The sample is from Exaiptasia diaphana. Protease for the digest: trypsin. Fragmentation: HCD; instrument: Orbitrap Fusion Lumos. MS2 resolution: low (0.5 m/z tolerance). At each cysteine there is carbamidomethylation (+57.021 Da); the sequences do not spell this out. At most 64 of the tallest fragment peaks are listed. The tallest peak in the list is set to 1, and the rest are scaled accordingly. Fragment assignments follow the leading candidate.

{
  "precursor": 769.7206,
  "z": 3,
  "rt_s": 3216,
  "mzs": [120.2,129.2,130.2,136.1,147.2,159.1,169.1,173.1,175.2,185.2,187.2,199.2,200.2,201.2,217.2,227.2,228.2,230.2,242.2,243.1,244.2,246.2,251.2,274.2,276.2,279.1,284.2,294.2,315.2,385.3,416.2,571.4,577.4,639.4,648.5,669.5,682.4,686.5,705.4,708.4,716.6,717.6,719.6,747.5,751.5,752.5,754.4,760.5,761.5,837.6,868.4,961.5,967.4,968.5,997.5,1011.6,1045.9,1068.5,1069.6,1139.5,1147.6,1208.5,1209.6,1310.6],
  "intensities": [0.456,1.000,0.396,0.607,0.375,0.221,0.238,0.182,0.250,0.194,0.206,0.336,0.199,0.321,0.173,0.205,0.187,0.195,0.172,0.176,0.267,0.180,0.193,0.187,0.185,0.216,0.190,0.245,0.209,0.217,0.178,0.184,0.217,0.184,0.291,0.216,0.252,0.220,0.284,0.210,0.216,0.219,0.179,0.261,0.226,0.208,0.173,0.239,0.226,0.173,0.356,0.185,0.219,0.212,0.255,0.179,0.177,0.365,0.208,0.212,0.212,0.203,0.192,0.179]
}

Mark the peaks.
175.2 -> y1 +R | 577.4 -> y4 +ELC | 705.4 -> y5 +Q | 868.4 -> y6 +Y | 997.5 -> y7 +E | 1068.5 -> y8 +A | 1139.5 -> y9 +A | 276.2 -> b2 +FK | 187.2 -> b3^2+ +P | 686.5 -> b6 +VTL | 1310.6 -> b13 | 669.5 -> b6-17 | 120.2 -> imm F | 136.1 -> imm Y | 1069.6 -> y8 isotope

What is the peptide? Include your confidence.
FKPVTLPGQEAAAEYQELCR, very high

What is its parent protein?
Receptor-type tyrosine-protein phosphatase N2-like (A0A913YAB1), residues 407 to 426.

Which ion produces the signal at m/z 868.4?
The peak at m/z 868.4 is the ion y6, which here means the last 6 residues (YQELCR), charge 1+.

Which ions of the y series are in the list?
y1, y4, y5, y6, y7, y8 and y9.

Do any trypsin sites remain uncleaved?
None present.